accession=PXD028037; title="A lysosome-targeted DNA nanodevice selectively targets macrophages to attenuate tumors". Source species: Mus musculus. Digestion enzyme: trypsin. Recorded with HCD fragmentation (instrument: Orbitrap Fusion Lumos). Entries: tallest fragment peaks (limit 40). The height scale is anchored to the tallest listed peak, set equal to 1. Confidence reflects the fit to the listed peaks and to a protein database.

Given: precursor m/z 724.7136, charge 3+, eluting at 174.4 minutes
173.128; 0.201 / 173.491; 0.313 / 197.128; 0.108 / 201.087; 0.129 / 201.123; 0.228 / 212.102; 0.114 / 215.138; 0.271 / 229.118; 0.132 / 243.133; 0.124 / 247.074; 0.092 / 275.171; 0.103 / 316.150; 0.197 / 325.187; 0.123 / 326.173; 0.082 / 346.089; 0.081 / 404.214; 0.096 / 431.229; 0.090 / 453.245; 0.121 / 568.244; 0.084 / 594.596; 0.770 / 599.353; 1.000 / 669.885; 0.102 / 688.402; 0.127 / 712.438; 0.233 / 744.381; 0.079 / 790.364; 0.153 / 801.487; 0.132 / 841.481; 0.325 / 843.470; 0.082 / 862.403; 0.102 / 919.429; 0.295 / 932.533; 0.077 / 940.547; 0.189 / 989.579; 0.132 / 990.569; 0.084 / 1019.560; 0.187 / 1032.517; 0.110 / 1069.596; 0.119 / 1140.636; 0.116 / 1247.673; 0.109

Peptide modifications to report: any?
No, nothing to report.

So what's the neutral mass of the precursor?
2171.119 Da, i.e. (m/z − 1.00728) × 3.

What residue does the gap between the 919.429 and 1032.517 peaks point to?
They sit 113.088 apart, and that matches leucine or isoleucine (L/I) (residue mass 113.084).

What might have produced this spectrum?
EIMDPLYGIAEVEIPNIQK, high, 99%

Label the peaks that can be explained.
201.087: int. AE; 201.123: int. EV-CO; 212.102: int. PN; 215.138: a2; 229.118: int. EV; 243.133: b2; 247.074: int. MD; 275.171: y2; 325.187: int. IPN; 326.173: int. DPL; 431.229: int. PLYG; 453.245: int. PNIQ; 568.244: b5-H2O; 599.353: y5; 712.438: y6; 841.481: y7; 862.403: b7; 919.429: b8; 940.547: y8; 1032.517: b9; 1069.596: y9; 1140.636: y10

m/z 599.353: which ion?
That peak, m/z 599.353, is y5: the last 5 residues (PNIQK), charge 1+.

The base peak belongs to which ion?
You are looking at y5 at m/z 599.353, which corresponds to the last 5 residues (PNIQK), charge 1+.

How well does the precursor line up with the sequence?
The theoretical m/z is 724.7134, which gives an error of +0.3 ppm.